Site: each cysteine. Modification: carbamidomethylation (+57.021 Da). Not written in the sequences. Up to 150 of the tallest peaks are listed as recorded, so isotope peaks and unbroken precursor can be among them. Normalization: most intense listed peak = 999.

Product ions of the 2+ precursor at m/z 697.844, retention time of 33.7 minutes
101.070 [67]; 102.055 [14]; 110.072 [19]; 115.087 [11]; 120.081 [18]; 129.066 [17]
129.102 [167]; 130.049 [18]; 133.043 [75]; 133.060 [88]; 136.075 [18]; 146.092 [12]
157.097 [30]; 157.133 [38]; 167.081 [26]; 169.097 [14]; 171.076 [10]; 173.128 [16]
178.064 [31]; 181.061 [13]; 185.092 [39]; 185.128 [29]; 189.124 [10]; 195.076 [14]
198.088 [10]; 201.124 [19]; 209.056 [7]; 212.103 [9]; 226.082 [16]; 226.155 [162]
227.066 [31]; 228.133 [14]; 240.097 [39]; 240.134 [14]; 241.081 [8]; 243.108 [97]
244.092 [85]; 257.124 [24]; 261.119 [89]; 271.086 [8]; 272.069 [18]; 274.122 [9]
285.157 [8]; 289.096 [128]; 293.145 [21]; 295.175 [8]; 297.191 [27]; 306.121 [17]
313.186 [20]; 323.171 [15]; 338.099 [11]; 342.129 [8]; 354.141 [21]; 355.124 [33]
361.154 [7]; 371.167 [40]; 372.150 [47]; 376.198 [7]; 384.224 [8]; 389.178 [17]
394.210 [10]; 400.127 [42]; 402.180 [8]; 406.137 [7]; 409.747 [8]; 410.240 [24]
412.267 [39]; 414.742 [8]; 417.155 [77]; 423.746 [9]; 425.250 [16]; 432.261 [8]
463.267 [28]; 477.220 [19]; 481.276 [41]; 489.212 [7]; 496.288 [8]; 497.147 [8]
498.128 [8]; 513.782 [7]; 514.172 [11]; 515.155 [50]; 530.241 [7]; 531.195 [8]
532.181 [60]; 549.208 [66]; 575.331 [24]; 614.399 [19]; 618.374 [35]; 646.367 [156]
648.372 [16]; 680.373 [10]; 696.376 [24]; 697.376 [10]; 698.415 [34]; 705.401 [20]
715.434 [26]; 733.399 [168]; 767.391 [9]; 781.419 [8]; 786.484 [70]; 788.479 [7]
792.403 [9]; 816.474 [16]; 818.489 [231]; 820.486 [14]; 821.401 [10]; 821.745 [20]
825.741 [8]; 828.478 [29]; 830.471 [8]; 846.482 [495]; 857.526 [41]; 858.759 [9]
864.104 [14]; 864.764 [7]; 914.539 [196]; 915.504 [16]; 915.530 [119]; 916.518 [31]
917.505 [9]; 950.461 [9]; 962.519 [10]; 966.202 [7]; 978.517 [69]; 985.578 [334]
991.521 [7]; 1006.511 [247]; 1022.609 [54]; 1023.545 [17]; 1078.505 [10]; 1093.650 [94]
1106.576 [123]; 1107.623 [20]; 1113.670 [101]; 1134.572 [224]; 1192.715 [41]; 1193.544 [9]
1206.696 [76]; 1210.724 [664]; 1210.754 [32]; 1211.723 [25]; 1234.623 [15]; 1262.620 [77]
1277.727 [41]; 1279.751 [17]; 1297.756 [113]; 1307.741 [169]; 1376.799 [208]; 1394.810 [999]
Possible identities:
- ALARYASICQQN, very strong
Modified residues: only the fixed ones
Formula: C58H95N19O19S
Monoisotopic mass: 1393.6772 Da
Backbone bonds with an ion: 9 of 11
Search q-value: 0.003
Organism: Homo sapiens
Observed mass: 1393.673 Da
Order not shown by the fragments: A1-L2, A3-R4
Fragment ions:
ion	m/z
b8	846.48
b9	1006.51
a8	818.49
b10	1134.57
b7	733.40
b6	646.37
a10	1106.58
y2-H2O	243.11
y2	261.12
y1	133.06
y2-NH3	244.09
b11	1262.62
int CQQ	417.16
imm C(cam)	133.04
a9	978.52
imm Q	101.07
y4	549.21
y4-NH3	532.18
y3-NH3	372.15
y3-H2O	371.17
b4	412.27
a2	157.13
a6	618.37
b8-H2O	828.48
b2	185.13
b5	575.33
a7	705.40
imm Y	136.08
y3	389.18
b8^2	423.75
y10-NH3	1193.54
int ICQ	402.18
b8-H2O^2	414.74
y4-H2O	531.20
int SIC	361.15
int SICQ	489.21
int ICQQ	530.24

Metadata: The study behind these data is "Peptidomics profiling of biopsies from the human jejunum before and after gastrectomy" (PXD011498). Source organism: Homo sapiens. Experimental condition: material: jejunum biopsy tissue; extract: peptides, guanidine HCl homogenate, acetonitrile precipitation, HLB solid phase extraction, reduced and alkylated. The peptides under study were measured in the absence of a protease digestion step. Data acquired on Q Exactive.